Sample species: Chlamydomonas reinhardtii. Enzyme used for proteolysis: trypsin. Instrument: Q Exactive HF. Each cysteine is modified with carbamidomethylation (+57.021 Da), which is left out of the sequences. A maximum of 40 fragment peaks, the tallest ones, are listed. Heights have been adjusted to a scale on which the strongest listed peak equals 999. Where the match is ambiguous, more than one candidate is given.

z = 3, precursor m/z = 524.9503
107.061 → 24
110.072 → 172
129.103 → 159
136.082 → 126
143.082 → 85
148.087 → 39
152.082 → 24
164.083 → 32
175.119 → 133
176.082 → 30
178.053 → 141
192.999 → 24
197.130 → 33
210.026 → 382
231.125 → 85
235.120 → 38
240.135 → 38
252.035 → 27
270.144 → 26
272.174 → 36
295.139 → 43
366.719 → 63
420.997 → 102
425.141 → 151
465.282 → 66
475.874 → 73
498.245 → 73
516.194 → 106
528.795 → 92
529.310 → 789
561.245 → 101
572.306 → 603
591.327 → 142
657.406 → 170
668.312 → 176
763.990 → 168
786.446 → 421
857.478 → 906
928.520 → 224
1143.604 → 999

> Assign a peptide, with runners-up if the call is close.
AASTVSGAAAEKPTGVR
Chance of being right: 99%

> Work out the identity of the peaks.
y1 = 175.119; y5 = 529.310; y6 = 657.406; y7 = 786.446; y8 = 857.478; y9 = 928.520; y11++ = 528.795; y12 = 1143.604; y12++ = 572.306; b2 = 143.082

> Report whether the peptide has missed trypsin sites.
No site was missed.

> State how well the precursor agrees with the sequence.
Theory gives m/z 524.9495; the error is then +1.5 ppm.

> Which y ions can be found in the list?
y1, y5, y6, y7, y8, y9, y11 and y12.